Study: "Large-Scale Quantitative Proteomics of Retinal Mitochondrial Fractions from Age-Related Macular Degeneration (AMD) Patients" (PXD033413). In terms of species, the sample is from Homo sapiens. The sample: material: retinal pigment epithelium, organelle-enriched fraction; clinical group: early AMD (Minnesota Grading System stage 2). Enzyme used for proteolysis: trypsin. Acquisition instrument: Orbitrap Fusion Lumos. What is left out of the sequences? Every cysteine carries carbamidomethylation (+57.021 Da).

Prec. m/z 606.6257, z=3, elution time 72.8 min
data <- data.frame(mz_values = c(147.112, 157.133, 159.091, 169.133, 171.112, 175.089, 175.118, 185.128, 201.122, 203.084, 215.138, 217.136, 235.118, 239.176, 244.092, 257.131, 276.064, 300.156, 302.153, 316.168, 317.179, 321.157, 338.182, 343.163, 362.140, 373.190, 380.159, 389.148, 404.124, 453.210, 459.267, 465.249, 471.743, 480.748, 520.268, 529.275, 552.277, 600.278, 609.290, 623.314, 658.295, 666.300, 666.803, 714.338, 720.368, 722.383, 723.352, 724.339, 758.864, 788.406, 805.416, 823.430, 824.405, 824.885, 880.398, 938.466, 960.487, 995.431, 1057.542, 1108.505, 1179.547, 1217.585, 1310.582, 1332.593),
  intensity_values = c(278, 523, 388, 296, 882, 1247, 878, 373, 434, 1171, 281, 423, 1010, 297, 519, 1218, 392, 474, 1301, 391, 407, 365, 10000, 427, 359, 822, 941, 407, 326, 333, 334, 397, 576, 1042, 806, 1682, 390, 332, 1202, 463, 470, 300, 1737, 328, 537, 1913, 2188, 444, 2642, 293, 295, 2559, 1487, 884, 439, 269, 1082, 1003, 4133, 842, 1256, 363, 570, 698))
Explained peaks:
ion	m/z
y1 +R	175.118
y2 +Y	338.182
y3 +D	453.210
y4 +V	552.277
y6 +GI	722.383
y7 +T	823.430
y8 +H	960.487
y8^2	480.748
y9 +P	1057.542
y9^2	529.275
y10^2 +C	609.290
y11 +D	1332.593
y11^2	666.803
y12^2 +I	723.352
y13^2 +A	758.864
b2 +GL	171.112
b3 +M	302.153
b4 +A	373.190
y2-NH3	321.157
y7-H2O	805.416
y8-H2O^2	471.743
y9-H2O^2	520.268
y11-NH3^2	658.295
y12-H2O^2	714.338
int AI-CO	157.133
int MA-CO	175.089
int AI	185.128
int MA	203.084
int PH	235.118
int DC	276.064
int AID	300.156
int LMA	316.168
int IDC	389.148
Suggested sequence: GLMAIDCPHTGIVDYR
Confidence in the match: 0.99
Elemental formula: C78H124N22O24S2
Calculated monoisotopic mass: 1816.8600 Da
Error: -2.6 ppm
Matched intensity: 72%
Bond coverage: 13 of 15
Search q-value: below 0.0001
Source protein: L-2-hydroxyglutarate dehydrogenase, mitochondrial (L2HGDH, Q9H9P8)
Position in protein: 181-196
Order not fixed by the main ion series: G1-L2, G11-I12